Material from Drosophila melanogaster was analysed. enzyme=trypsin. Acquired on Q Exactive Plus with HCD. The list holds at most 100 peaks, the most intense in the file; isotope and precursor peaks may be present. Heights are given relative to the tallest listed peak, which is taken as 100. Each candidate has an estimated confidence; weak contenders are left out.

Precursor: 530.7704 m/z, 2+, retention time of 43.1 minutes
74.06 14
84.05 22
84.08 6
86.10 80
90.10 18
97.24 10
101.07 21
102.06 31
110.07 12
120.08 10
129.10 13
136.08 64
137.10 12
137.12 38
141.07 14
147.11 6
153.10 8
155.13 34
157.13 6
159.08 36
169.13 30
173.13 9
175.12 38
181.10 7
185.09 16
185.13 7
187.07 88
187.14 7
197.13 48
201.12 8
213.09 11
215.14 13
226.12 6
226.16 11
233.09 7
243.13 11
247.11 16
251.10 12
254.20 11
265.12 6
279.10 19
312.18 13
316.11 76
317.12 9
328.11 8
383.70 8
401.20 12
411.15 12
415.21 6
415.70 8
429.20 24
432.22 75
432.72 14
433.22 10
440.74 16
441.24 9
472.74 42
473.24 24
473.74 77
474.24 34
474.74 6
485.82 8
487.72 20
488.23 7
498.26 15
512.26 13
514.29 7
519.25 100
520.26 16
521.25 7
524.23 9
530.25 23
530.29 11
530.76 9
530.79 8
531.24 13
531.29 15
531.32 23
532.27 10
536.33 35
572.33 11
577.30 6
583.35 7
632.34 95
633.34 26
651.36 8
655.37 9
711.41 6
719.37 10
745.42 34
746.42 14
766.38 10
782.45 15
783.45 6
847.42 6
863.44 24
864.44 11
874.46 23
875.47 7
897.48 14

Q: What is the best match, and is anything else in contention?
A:
1) GEEILSGAQ(deam)R [firm]

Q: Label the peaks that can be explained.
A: imm E-H2O (84.05) | imm L/I (86.10) | imm E (102.06) | a2+ (159.08) | y1+ (175.12) | b2+ (187.07) | b3+ (316.11) | b3+ isotope (317.12) | a4+ (401.20) | b4+ (429.20) | y4+ (432.22) | y4+ isotope (433.22) | y5+ (519.25) | y5+ isotope (520.26) | y6+ (632.34) | y6+ isotope (633.34) | y7+ (745.42) | y7+ isotope (746.42) | y8+ (874.46) | y8+ isotope (875.47)